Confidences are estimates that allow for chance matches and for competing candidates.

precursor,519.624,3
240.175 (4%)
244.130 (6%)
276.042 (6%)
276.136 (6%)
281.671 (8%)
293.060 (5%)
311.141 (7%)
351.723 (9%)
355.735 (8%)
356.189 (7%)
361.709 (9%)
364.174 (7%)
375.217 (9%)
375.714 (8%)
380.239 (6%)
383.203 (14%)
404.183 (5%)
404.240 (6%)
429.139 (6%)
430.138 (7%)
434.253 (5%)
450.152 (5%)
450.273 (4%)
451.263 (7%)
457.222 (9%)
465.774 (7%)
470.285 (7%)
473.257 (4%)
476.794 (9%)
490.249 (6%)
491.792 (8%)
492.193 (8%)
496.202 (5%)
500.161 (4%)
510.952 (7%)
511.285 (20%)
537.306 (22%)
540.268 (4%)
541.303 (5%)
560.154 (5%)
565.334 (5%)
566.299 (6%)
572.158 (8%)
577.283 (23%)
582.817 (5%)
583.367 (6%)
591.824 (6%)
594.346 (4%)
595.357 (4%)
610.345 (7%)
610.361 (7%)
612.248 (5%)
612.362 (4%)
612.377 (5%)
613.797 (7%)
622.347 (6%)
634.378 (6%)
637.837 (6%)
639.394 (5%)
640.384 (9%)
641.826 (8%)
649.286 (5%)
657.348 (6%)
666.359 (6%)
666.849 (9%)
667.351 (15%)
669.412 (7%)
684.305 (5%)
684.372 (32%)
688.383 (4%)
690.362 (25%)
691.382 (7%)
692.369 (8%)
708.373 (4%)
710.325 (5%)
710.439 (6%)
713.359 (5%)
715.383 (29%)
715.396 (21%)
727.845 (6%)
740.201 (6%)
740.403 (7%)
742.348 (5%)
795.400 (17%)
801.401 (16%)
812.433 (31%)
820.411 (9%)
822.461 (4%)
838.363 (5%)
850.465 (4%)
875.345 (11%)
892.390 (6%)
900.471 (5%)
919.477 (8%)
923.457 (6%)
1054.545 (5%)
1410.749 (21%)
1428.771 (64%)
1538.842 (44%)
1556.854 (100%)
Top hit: KPGIDKVEISDLDK [very high]
PTMs: none
Chemical formula: C68H117N17O24
Backbone bonds with an ion: 10 of 13
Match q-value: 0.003
Stretches of unproven order: I4-D5, V7-E8, L12-D13
What each peak is: y3+ +LDK (375.217); y4+ +D (490.249); y5+ +S (577.283); y6+ +I (690.362); y11++ (637.837); y12++ +G (666.359); y13+ +P (1428.771); b5+ (511.285); b6+ +K (639.394); b8++ +VE (434.253); b11++ +ISD (591.824); b13+ +LD (1410.749); y2-H2O+ (244.130); y7-H2O+ (801.401); y8-H2O+ (900.471); y12-H2O++ (657.348); b6-NH3+ (622.347); b8-NH3+ (850.465); b11-H2O++ (582.817); prec+ (1556.854)

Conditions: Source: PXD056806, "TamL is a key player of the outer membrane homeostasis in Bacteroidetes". Species sampled: Flavobacterium johnsoniae. Recorded for this sample: medium: CYE medium. Protease: trypsin. Acquisition instrument: timsTOF Pro.